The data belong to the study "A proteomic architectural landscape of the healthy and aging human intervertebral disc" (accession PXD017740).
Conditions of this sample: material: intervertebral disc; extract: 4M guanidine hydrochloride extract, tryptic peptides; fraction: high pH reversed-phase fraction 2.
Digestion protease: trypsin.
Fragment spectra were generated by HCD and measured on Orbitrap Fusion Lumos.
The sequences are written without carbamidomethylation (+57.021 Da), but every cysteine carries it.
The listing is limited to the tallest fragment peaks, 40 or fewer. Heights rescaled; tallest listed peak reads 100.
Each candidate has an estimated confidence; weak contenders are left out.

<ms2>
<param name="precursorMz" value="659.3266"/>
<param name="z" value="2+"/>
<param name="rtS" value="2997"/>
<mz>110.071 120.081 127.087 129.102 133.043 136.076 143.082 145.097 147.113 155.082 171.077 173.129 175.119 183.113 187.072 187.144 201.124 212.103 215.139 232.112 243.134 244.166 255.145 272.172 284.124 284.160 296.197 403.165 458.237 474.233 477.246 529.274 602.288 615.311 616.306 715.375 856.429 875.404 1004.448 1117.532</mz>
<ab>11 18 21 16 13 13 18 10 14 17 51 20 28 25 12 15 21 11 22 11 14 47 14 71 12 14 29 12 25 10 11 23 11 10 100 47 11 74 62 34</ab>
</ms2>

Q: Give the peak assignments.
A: 175.119 = y1, 272.172 = y2, 458.237 = y4, 529.274 = y5, 616.306 = y6, 715.375 = y7, 875.404 = y8, 1004.448 = y9, 1117.532 = y10, 201.124 = b2, 255.145 = y2-NH3, 183.113 = b2-H2O, 296.197 = b3-H2O, 173.129 = a2, 187.072 = int. GE, 187.144 = int. TL-CO, 215.139 = int. TL, 243.134 = int. LE, 284.124 = int. GEP, 403.165 = int. LEC, 133.043 = imm(C(cam))

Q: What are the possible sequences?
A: VTLECVSAGEPR
Confidence: 99%
Other candidates: none close

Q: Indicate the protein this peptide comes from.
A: Basement membrane-specific heparan sulfate proteoglycan core protein (HSPG2, P98160), residues 3130 to 3141.

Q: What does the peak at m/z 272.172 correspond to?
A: m/z 272.172 represents y2, namely the last 2 residues (PR), charge 1+.

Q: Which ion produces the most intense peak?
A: The signal at m/z 616.306 corresponds to y6, namely the last 6 residues (SAGEPR), charge 1+.

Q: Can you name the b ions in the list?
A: b2.